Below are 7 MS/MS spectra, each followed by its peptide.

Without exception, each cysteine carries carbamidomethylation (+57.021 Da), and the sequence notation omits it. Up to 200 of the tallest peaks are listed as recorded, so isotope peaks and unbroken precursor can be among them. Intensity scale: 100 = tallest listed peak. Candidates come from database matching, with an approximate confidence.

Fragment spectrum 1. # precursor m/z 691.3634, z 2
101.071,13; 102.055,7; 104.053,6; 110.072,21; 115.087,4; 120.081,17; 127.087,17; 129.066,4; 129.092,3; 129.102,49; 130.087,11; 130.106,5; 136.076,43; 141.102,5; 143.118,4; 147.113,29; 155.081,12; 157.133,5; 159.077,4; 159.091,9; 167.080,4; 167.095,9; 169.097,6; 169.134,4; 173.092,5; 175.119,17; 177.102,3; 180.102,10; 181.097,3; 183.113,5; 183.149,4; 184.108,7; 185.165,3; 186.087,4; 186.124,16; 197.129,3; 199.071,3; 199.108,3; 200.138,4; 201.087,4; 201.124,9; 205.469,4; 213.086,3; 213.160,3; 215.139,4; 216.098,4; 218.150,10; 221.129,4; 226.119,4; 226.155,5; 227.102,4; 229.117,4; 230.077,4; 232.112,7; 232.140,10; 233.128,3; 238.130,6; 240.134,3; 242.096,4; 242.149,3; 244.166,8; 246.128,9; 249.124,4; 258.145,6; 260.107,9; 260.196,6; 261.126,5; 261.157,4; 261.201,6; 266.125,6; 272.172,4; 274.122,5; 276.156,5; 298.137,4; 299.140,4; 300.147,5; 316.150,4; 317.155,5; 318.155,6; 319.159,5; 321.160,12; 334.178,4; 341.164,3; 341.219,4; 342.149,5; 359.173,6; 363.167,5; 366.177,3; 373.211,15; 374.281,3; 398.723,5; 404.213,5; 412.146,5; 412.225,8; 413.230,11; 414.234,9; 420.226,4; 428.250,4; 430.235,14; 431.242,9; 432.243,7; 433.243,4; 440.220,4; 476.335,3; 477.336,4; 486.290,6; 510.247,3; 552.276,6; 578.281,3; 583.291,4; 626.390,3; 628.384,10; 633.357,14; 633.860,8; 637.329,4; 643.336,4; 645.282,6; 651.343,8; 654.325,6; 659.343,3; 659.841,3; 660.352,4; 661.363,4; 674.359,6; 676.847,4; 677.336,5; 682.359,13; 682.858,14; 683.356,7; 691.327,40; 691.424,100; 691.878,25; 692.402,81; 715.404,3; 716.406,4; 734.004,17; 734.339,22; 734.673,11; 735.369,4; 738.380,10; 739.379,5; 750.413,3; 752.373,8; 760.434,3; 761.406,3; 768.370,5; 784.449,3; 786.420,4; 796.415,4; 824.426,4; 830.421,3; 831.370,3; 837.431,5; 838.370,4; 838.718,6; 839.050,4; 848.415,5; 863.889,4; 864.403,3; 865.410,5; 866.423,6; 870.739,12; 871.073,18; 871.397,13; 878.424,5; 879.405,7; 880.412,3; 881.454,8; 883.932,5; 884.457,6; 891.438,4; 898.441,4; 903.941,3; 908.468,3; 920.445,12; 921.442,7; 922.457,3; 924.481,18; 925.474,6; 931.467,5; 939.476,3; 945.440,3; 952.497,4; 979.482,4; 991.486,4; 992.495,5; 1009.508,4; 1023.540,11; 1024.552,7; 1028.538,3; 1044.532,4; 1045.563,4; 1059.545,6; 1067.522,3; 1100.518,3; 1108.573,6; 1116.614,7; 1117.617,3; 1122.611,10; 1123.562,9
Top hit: QMVVSVHDLPEK
Assignment confidence: very high
Theoretical neutral mass: 1380.7071 Da | Explained intensity: 22% | From protein: Cytoplasmic dynein 2 intermediate chain 1 (DYNC2I1, Q8WVS4)
Fragment assignments: 101.071: a1; 102.055: Imm-E; 104.053: Imm-M; 110.072: Imm-H; 129.102: y1-H2O; 130.087: y1-NH3; 130.106: y1-H2O M+1; 147.113: y1; 232.112: a2; 242.096: b2-H2O; 258.145: y2-H2O; 260.107: b2; 276.156: y2; 341.164: b3-H2O; 342.149: b3-NH3; 359.173: b3; 366.177: internal HDL; 373.211: y3; 486.290: y4; 682.359: precursor-H2O++; 682.858: precursor-NH3++; 683.356: precursor-NH3++ M+1; 738.380: y6; 739.379: y6 M+1; 837.431: y7; 878.424: b8-H2O; 879.405: b8-NH3; 880.412: b8-NH3 M+1; 924.481: y8; 991.486: b9-H2O; 992.495: b9-NH3; 1009.508: b9; 1023.540: y9; 1024.552: y9 M+1; 1122.611: y10

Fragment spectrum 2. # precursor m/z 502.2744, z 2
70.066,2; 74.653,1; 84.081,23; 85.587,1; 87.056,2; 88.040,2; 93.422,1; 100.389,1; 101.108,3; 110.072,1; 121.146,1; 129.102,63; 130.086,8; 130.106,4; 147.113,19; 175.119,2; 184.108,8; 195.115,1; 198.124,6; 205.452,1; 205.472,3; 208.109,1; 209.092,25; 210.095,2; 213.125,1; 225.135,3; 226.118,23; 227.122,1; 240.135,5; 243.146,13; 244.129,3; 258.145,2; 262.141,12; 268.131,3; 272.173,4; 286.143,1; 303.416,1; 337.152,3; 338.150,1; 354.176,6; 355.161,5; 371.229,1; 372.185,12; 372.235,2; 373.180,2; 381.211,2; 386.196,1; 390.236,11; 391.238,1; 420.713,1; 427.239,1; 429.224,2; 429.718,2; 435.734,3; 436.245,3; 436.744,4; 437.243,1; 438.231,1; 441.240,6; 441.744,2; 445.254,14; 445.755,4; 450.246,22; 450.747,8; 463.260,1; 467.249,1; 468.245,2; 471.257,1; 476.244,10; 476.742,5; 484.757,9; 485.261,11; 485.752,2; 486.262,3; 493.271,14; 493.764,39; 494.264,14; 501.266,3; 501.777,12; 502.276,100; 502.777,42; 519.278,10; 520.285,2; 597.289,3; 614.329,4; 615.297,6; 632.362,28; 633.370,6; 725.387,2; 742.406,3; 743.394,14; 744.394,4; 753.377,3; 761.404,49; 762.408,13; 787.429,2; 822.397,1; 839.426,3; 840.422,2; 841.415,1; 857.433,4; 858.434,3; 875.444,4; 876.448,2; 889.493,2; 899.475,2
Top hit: NKEIEKDK
Assignment confidence: very high
Theoretical neutral mass: 1002.5346 Da | Explained intensity: 75% | From protein: Structural maintenance of chromosomes protein 1A (SMC1A, Q14683)
Fragment assignments: 84.081: Imm-K-NH3; 87.056: a1; 88.040: Imm-D; 101.108: Imm-K; 129.102: y1-H2O; 130.086: y1-NH3; 130.106: y1-H2O M+1; 147.113: y1; 225.135: b2-H2O; 226.118: b2-NH3; 227.122: b2-NH3 M+1; 240.135: internal KE-H2O; 243.146: b2; 244.129: y2-H2O; 258.145: internal KE; 262.141: y2; 354.176: b3-H2O; 355.161: b3-NH3; 371.229: internal KEI; 372.185: b3; 381.211: y6++; 390.236: y3; 391.238: y3 M+1; 420.713: b7-NH3++; 429.224: b7++; 436.245: y7-H2O++; 436.744: y7-NH3++; 437.243: y7-NH3++ M+1; 445.254: y7++; 445.755: y7++ M+1; 468.245: b4-NH3; 493.271: precursor-H2O++; 493.764: precursor-NH3++; 494.264: precursor-NH3++ M+1; 501.266: y4-H2O; 502.276: precursor++; 502.777: precursor++ M+1; 519.278: y4; 520.285: y4 M+1; 597.289: b5-NH3; 632.362: y5; 633.370: y5 M+1; 725.387: b6-NH3; 742.406: b6; 743.394: y6-H2O; 744.394: y6-H2O M+1; 761.404: y6; 762.408: y6 M+1; 839.426: b7-H2O; 840.422: b7-H2O M+1; 857.433: b7; 858.434: b7 M+1; 889.493: y7

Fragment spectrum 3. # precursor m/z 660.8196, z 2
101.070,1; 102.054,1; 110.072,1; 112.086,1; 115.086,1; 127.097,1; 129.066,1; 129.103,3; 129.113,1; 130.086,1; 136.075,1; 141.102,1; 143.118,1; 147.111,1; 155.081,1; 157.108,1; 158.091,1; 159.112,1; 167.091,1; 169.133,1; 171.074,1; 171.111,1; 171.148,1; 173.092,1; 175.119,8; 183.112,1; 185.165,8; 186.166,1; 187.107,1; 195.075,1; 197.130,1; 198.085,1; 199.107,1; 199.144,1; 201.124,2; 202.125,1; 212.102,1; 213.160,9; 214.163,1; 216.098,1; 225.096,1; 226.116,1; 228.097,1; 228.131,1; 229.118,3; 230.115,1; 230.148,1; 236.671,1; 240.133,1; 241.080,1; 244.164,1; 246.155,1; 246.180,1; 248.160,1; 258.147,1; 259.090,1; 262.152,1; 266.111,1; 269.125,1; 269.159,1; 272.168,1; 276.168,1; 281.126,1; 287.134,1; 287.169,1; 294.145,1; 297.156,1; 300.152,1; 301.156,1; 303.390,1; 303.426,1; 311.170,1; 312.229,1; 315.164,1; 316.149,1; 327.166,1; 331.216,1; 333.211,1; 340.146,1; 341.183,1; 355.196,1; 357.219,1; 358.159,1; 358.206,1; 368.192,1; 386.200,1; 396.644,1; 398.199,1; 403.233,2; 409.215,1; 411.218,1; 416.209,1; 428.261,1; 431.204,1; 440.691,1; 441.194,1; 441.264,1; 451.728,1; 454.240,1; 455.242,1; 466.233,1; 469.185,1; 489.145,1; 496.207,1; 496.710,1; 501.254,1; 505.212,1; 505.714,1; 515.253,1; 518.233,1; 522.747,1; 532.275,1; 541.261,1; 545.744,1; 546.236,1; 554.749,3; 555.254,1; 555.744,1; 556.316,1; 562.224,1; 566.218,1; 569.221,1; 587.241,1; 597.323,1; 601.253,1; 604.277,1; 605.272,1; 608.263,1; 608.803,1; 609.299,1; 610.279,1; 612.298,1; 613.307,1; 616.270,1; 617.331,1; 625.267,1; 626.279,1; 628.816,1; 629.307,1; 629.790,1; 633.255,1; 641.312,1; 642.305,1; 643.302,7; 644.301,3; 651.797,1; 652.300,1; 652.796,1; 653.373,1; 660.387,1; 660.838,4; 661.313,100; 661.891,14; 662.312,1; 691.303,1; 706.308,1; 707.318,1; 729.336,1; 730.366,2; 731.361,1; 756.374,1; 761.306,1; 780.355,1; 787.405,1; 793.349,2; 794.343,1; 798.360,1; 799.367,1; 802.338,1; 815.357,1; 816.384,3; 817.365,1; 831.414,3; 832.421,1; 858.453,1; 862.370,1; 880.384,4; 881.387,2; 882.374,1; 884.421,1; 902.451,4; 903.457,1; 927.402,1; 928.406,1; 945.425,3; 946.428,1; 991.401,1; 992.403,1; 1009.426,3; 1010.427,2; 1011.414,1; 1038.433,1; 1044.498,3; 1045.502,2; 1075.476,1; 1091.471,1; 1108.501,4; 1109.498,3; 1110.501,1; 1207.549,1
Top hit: LVVESSTSSHM[Oxidation]K
Assignment confidence: high
Theoretical neutral mass: 1319.6391 Da | Explained intensity: 26% | From protein: Rapamycin-insensitive companion of mTOR (RICTOR, Q6R327)
Fragment assignments: 102.054: Imm-E; 110.072: Imm-H; 129.103: y1-H2O; 130.086: y1-NH3; 147.111: y1; 185.165: a2; 186.166: a2 M+1; 213.160: b2; 214.163: b2 M+1; 230.148: y2-CH4SO; 294.145: y2; 312.229: b3; 316.149: internal VES; 431.204: y3; 440.691: y8++; 441.194: y8++ M+1; 441.264: b4; 454.240: y4-CH4SO; 496.207: y9-H2O++; 496.710: y9-H2O++ M+1; 505.212: y9++; 505.714: y9++ M+1; 518.233: y4; 522.747: y10-CH4SO++; 545.744: y10-H2O++; 546.236: y10-NH3++; 554.749: y10++; 555.254: y10++ M+1; 597.323: b6-H2O; 604.277: y11++; 605.272: y5; 652.300: precursor-NH3++; 652.796: precursor-NH3++ M+1; 706.308: y6; 707.318: y6 M+1; 793.349: y7; 816.384: y8-CH4SO; 862.370: y8-H2O; 880.384: y8; 881.387: y8 M+1; 945.425: y9-CH4SO; 946.428: y9-CH4SO M+1; 991.401: y9-H2O; 992.403: y9-H2O M+1; 1009.426: y9; 1010.427: y9 M+1; 1091.471: y10-NH3; 1108.501: y10; 1109.498: y10 M+1; 1110.501: y10 M+2; 1207.549: y11

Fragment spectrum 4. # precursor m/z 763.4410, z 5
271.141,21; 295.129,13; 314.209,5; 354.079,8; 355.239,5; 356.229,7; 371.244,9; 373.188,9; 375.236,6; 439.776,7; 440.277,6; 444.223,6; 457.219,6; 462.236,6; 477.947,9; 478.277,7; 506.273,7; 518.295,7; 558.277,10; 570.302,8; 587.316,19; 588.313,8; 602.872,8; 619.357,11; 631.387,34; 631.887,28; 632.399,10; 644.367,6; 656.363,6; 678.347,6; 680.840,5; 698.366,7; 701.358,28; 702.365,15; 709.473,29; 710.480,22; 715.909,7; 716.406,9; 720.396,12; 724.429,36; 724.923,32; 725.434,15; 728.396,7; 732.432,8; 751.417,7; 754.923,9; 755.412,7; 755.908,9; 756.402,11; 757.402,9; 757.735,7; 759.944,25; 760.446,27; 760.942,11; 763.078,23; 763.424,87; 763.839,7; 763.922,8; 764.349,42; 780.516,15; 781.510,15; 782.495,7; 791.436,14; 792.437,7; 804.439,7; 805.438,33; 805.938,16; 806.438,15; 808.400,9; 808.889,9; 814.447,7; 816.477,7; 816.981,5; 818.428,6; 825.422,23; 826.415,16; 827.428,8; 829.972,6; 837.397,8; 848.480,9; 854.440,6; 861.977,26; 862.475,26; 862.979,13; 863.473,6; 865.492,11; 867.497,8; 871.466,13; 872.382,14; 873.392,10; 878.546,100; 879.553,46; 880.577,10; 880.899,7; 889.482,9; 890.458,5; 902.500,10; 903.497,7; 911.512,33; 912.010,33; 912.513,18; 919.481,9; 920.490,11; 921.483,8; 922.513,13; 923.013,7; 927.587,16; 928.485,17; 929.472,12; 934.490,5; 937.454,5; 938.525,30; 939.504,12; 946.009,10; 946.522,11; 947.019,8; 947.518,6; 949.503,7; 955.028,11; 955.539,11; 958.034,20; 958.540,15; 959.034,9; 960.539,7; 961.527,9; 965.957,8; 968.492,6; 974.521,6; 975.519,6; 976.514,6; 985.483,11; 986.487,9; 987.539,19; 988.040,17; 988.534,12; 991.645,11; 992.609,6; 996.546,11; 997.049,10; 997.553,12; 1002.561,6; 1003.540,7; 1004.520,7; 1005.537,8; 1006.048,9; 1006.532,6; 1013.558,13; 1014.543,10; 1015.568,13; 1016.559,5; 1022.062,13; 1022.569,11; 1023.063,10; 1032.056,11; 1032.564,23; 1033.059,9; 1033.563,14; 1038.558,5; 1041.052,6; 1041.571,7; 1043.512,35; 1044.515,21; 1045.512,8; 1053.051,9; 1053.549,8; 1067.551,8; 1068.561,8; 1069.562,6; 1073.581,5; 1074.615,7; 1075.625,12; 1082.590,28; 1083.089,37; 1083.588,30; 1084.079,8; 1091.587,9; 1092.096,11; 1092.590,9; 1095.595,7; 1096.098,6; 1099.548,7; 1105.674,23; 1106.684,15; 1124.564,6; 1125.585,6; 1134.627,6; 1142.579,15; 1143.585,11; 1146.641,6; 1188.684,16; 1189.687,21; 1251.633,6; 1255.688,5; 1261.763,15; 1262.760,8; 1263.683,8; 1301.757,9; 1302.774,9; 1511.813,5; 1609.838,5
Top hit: TLVEDLFADKHIQVLVSTATLAWGVNLPAHTVIIK
Assignment confidence: high
Theoretical neutral mass: 3812.1240 Da | Explained intensity: 40% | From protein: U5 small nuclear ribonucleoprotein 200 kDa helicase (SNRNP200, O75643)
Fragment assignments: 271.141: internal GVN; 314.209: b3; 439.776: y8++; 440.277: y8++ M+1; 457.219: internal WGVN; 462.236: internal FADK; 478.277: internal HIQV; 506.273: internal PAHTV; 558.277: b5; 602.872: y11++; 619.357: internal PAHTVI; 631.387: y12++; 631.887: y12++ M+1; 715.909: y13-NH3++; 716.406: y13-NH3++ M+1; 724.429: y13++; 755.908: b13++; 759.944: y14++; 760.446: y14++ M+1; 760.942: y14++ M+2; 805.438: b14++; 805.938: b14++ M+1; 806.438: b14++ M+2; 816.477: y15++; 816.981: y15++ M+1; 818.428: b7; 861.977: b15++; 862.475: b15++ M+1; 862.979: b15++ M+2; 871.466: b8-H2O; 878.546: y8; 879.553: y8 M+1; 902.500: b16-H2O++; 911.512: b16++; 912.010: b16++ M+1; 912.513: b16++ M+2; 946.009: b17-H2O++; 946.522: b17-NH3++; 947.019: b17-NH3++ M+1; 947.518: b17-NH3++ M+2; 955.028: b17++; 991.645: y9; 996.546: b18-H2O++; 997.049: b18-H2O++ M+1; 997.553: b18-H2O++ M+2; 1005.537: b18++; 1032.056: b19-H2O++; 1032.564: b19-NH3++; 1033.059: b19-NH3++ M+1; 1033.563: b19-NH3++ M+2; 1082.590: b20-H2O++; 1083.089: b20-H2O++ M+1; 1083.588: b20-H2O++ M+2; 1091.587: b20++; 1092.096: b20++ M+1; 1092.590: b20++ M+2; 1105.674: y10; 1106.684: y10 M+1; 1251.633: b11-H2O; 1261.763: y12; 1262.760: y12 M+1

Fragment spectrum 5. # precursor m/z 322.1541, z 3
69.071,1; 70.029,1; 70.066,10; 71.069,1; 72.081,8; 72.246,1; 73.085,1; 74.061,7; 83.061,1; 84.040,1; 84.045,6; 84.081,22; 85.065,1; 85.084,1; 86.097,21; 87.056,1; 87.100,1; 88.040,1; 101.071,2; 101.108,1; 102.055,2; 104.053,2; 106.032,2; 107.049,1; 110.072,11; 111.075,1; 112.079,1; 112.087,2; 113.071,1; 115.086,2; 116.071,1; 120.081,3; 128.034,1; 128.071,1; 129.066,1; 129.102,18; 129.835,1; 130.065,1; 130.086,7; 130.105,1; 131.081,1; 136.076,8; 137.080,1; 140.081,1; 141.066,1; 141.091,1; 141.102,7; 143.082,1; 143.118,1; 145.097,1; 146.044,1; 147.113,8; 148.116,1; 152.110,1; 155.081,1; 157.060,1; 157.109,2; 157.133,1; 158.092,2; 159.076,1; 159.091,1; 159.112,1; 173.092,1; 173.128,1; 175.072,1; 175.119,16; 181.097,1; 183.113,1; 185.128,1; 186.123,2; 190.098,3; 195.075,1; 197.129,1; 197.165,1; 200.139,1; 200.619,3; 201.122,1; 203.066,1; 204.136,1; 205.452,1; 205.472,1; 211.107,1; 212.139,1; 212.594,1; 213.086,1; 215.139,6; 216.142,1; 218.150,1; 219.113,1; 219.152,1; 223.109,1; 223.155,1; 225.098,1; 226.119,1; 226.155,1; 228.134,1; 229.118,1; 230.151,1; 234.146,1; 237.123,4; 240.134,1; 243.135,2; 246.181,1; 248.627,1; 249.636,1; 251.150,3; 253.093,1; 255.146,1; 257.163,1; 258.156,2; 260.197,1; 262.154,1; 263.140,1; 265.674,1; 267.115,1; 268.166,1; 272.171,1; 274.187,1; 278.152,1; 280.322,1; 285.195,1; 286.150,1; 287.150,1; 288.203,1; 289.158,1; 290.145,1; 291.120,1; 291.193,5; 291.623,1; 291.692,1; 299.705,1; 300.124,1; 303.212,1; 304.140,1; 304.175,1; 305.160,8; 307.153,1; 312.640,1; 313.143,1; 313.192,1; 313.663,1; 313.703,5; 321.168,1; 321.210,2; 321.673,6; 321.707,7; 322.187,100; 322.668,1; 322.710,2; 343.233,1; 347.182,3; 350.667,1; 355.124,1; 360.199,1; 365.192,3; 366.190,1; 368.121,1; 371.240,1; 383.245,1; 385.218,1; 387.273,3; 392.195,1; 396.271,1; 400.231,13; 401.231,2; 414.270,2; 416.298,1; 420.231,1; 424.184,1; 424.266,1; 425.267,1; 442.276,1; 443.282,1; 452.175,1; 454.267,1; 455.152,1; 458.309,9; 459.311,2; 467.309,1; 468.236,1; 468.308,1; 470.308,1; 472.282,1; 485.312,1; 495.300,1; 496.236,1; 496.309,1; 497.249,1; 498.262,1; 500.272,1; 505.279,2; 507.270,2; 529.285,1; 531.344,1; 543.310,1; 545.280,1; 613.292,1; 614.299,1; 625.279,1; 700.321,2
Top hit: TYSDDHVK
Assignment confidence: high
Theoretical neutral mass: 963.4298 Da | Explained intensity: 23% | From protein: Exportin-T (XPOT, O43592)
Fragment assignments: 72.081: Imm-V; 73.085: Imm-V M+1; 74.061: y1++; 84.081: Imm-K-NH3; 85.084: Imm-K-NH3 M+1; 88.040: Imm-D; 101.108: Imm-K; 110.072: Imm-H; 111.075: Imm-H M+1; 129.102: y1-H2O; 130.086: y1-NH3; 136.076: Imm-Y; 137.080: Imm-Y M+1; 147.113: y1; 148.116: y1 M+1; 237.123: a2; 246.181: y2; 249.636: y4++; 307.153: y5++; 350.667: y6++; 383.245: y3; 498.262: y4; 613.292: y5; 614.299: y5 M+1; 700.321: y6

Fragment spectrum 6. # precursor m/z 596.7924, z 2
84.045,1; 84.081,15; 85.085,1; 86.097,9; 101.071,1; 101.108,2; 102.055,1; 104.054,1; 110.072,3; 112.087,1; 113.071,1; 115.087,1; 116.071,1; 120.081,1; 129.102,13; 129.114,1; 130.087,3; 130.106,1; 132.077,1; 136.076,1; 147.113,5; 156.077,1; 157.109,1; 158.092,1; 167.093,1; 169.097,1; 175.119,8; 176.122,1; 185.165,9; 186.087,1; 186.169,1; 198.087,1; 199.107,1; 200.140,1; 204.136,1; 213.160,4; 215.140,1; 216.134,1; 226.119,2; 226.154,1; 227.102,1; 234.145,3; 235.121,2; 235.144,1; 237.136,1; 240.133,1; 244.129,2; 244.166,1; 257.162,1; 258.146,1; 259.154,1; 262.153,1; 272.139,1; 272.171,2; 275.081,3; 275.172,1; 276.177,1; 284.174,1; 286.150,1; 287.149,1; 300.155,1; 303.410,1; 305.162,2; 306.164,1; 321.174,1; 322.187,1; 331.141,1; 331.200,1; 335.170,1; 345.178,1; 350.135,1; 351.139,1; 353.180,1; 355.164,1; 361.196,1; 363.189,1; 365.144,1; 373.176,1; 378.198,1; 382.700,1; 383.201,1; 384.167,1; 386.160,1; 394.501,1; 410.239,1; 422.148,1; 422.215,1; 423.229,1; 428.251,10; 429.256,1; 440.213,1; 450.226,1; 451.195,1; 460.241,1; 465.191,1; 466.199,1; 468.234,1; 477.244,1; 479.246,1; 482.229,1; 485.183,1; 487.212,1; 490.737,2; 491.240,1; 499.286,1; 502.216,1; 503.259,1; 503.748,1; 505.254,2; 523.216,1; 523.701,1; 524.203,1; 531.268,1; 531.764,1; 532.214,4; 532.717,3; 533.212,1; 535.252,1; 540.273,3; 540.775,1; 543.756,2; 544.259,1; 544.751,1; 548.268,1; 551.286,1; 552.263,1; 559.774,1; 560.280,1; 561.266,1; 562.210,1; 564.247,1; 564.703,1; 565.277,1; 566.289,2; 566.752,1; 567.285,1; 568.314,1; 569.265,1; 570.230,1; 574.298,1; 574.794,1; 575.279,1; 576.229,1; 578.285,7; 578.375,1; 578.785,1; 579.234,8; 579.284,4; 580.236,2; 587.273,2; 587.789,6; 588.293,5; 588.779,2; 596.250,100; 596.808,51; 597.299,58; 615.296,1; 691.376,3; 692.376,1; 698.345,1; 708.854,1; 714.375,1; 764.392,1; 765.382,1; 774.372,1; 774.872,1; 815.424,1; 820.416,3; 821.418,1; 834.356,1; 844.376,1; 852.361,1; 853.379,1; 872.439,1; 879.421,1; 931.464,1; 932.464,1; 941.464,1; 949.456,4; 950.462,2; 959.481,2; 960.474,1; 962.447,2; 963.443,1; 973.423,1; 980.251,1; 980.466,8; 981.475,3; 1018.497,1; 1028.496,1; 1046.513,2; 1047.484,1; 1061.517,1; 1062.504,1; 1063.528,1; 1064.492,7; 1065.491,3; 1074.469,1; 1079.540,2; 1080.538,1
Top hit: KDEELTSSQR
Assignment confidence: very high
Theoretical neutral mass: 1191.5731 Da | Explained intensity: 19% | From protein: Membrane-bound glycerophospholipid O-acyltransferase 2 (MBOAT2, Q6ZWT7)
Fragment assignments: 84.045: Imm-E-H2O; 84.081: Imm-K-NH3; 85.085: Imm-K-NH3 M+1; 86.097: Imm-L/I; 101.071: Imm-Q; 101.108: a1; 102.055: Imm-E; 112.087: Imm-R-NH3; 129.114: Imm-R; 157.109: y1-H2O; 158.092: y1-NH3; 175.119: y1; 176.122: y1 M+1; 216.134: a2; 226.119: b2-H2O; 227.102: b2-NH3; 244.129: b2; 286.150: y2-NH3; 345.178: a3; 355.164: b3-H2O; 373.176: b3; 477.244: y4; 485.183: b4-NH3; 502.216: b4; 560.280: y5-H2O; 561.266: y5-NH3; 578.285: y5; 587.789: precursor-H2O++; 588.293: precursor-H2O++ M+1; 615.296: b5; 691.376: y6; 692.376: y6 M+1; 698.345: b6-H2O; 820.416: y7; 821.418: y7 M+1; 931.464: y8-H2O; 932.464: y8-H2O M+1; 949.456: y8; 950.462: y8 M+1; 1064.492: y9; 1065.491: y9 M+1

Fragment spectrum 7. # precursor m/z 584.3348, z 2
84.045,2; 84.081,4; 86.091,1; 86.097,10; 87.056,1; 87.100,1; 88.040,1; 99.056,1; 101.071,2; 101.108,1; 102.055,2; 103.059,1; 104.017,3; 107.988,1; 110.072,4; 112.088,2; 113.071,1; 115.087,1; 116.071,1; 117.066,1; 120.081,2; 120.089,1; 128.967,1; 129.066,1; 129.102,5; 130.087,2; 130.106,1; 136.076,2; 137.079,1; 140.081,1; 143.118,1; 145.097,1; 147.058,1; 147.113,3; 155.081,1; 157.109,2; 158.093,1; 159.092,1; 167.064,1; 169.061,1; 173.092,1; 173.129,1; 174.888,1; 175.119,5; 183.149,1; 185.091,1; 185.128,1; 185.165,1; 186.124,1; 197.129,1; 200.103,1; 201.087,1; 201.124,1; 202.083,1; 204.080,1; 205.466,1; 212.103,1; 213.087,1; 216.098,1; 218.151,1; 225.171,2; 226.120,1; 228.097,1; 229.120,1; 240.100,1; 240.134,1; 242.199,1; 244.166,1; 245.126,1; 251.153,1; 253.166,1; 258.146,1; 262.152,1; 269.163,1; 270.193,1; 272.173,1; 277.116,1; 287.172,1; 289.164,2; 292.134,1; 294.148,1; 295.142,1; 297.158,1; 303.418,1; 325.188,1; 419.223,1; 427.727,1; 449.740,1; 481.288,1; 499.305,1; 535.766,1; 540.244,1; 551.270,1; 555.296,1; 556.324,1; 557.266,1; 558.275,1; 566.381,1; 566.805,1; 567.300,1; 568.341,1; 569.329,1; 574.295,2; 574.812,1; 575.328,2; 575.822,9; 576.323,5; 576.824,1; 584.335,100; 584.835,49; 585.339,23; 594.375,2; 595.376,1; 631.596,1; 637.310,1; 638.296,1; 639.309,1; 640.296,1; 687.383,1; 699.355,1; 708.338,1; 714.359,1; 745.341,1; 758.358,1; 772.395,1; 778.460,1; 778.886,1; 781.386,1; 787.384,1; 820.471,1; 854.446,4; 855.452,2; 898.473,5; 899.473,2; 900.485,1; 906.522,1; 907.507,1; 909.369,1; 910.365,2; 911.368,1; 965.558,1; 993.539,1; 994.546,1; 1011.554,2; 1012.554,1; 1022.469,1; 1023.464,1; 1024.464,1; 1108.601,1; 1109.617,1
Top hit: RLPNLPSQSR
Assignment confidence: very high
Theoretical neutral mass: 1166.6520 Da | Explained intensity: 72% | From protein: Zinc finger protein 638 (ZNF638, Q14966)
Fragment assignments: 84.045: Imm-Q-NH3; 86.097: Imm-L/I; 87.056: Imm-N; 87.100: Imm-L/I M+1; 101.071: Imm-Q; 112.088: Imm-R-NH3; 157.109: y1-H2O; 158.093: y1-NH3; 175.119: y1; 242.199: a2; 245.126: y2-NH3; 253.166: b2-NH3; 262.152: y2; 270.193: b2; 325.188: internal LPN; 449.740: y8++; 481.288: b4; 557.266: y5-NH3; 566.381: a5; 574.295: y5; 575.328: precursor-H2O++; 575.822: precursor-NH3++; 576.323: precursor-NH3++ M+1; 576.824: precursor-NH3++ M+2; 584.335: precursor++; 584.835: precursor++ M+1; 585.339: precursor++ M+2; 594.375: b5; 595.376: b5 M+1; 687.383: y6; 778.460: b7; 898.473: y8; 899.473: y8 M+1; 906.522: b8; 965.558: a9; 993.539: b9; 994.546: y9-NH3; 1011.554: y9; 1012.554: y9 M+1

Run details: The material is from Homo sapiens. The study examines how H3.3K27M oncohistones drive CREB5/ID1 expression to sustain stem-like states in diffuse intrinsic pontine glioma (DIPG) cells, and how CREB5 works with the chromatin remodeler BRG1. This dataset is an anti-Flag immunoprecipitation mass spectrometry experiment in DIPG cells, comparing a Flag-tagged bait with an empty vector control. Whole cell lysates pulled down with anti-Flag affinity gel; eluates run on SDS-PAGE, Coomassie-stained, all bands excised and in-gel digested; LC-MS/MS on Q Exactive HF; proteins searched against human UniProt at 1% FDR. Conditions of this sample: material: cells; extract: anti-Flag immunoprecipitation. The protein sample was treated with trypsin for digestion. The instrument was Q Exactive HF, and the fragmentation method was HCD.